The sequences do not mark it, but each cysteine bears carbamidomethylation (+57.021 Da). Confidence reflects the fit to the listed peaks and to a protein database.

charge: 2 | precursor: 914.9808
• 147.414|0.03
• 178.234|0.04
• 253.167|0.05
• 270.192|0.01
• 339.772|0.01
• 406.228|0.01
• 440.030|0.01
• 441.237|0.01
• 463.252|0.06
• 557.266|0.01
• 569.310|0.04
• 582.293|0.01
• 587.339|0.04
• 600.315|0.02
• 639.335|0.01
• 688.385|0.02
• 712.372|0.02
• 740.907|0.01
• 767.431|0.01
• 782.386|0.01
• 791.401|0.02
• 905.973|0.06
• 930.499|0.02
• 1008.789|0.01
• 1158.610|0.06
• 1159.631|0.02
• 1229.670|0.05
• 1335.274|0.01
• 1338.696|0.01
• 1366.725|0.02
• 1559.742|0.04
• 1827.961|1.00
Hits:
1. LRPSDVVYVEAHGTGTK: 99%
Theoretical neutral mass: 1827.9479 Da
Precursor mass error: -0.5 ppm
Explained intensity: 29%
Backbone bonds with an ion: 9 of 16
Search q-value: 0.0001
Precursor neutral mass: 1827.947 Da
Stretches of unproven order: L1-R2, P3-D5, V9-E10, T14-G15, T16-K17
Interpreted peaks: {"prec-H2O^2": 905.973, "y5": 463.252, "b10": 1158.610, "b11": 1229.670, "b2-NH3": 253.167, "b5": 569.310, "y15": 1559.742, "b12": 1366.725, "y6": 600.315, "b15^2": 791.401, "b8": 930.499, "b13^2": 712.372, "y8-H2O": 782.386, "b2": 270.192, "b7": 767.431, "y4": 406.228, "y6-H2O": 582.293}

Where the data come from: Species in the dataset: Spodoptera frugiperda and Trichoplusia ni. The sample: strain: High Five; material: cells; extract: tryptic peptides, high pH reversed-phase prefractionated; method: MaxQuant Andromeda peak list, HCD FTMS. Digestion: trypsin. Note that fragments of known charge are reported as if singly charged.